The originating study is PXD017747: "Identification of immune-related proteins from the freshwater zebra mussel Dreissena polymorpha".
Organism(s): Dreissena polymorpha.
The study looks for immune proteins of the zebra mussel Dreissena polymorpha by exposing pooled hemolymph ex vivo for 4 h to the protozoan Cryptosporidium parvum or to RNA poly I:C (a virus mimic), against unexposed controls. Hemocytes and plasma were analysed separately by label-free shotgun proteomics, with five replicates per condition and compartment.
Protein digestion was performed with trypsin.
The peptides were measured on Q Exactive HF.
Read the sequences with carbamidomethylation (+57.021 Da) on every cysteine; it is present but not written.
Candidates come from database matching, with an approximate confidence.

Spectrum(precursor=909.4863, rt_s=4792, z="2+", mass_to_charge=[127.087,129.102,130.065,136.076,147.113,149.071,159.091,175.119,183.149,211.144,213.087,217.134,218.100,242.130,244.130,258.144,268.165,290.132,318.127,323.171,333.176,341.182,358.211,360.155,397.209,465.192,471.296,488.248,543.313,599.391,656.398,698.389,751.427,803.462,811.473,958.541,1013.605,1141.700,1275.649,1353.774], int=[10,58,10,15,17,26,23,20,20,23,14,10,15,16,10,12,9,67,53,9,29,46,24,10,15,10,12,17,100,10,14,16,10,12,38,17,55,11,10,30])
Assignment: WMFPDKPLFIPLGEK
P(correct): 0.99
Mods: none; Monoisotopic mass: 1816.9586 Da; Intensity explained: 78%; Cleavages seen: 9 of 14; Protein: Cytochrome c oxidase subunit 2 (COX2, A0A1P8NLX1); Neutral mass: 1816.958 Da; Stretches of unproven order: W1-M2, P4-D5, P7-L8, P11-L12, G13-E14
Labelled peaks: 147.11: y1, 333.18: y3, 543.31: y5, 656.40: y6, 803.46: y7, 1013.61: y9, 1141.70: y10, 1353.77: y12, 318.13: b2, 465.19: b3, 1275.65: b10, 129.10: y1-H2O, 258.14: y2-H2O, 290.13: a2, 183.15: int. PL-CO, 211.14: int. PL, 213.09: int. PD, 244.13: int. DK, 268.17: int. PLG, 341.18: int. PDK, 358.21: int. PLF, 360.16: int. FPD, 397.21: int. PLGE, 471.30: int. PLFI, 488.25: int. FPDK, 698.39: int. PDKPLF, 159.09: Imm-W